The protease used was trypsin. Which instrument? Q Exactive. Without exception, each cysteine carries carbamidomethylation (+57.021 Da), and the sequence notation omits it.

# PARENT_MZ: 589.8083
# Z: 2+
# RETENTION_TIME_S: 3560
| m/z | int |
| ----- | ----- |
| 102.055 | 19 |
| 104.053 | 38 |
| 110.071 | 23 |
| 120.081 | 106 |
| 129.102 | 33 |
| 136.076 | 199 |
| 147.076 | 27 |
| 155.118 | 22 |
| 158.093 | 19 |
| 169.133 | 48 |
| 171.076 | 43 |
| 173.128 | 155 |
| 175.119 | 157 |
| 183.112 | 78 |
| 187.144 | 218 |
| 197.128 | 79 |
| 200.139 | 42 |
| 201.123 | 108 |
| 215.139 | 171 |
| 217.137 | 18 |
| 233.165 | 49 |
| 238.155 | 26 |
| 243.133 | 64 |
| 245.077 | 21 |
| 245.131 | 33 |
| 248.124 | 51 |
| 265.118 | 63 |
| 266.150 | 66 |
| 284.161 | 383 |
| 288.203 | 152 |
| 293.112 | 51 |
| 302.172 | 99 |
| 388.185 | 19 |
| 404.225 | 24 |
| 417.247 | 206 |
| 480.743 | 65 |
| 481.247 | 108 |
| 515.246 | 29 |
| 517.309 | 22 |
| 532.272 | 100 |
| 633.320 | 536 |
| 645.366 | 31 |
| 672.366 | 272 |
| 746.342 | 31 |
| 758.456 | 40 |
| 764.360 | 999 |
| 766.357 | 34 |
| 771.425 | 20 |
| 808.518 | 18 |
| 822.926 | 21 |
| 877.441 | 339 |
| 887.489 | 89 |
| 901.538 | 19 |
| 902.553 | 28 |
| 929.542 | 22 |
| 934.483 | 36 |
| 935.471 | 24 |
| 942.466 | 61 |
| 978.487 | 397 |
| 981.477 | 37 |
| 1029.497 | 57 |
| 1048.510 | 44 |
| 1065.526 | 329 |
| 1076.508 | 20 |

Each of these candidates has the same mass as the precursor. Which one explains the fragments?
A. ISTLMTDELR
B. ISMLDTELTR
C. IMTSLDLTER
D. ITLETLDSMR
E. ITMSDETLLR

Selected: A, ISTLMTDELR.

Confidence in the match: almost certain
Explained peaks:
764.360 → y6
633.320 → y5
978.487 → y8
284.161 → b3-H2O
877.441 → y7
1065.526 → y9
187.144 → TL-CO internal
417.247 → y3
215.139 → TL internal
175.119 → y1
173.128 → a2
288.203 → y2
201.123 → b2
532.272 → y4
302.172 → b3
197.128 → TL-H2O internal
183.112 → b2-H2O
480.743 → y8-H2O++
243.133 → EL internal
104.053 → imm. M
245.131 → LM internal
746.342 → y6-H2O
515.246 → y4-NH3
245.077 → DE internal
102.055 → imm. E
158.093 → y1-NH3
217.137 → LM-CO internal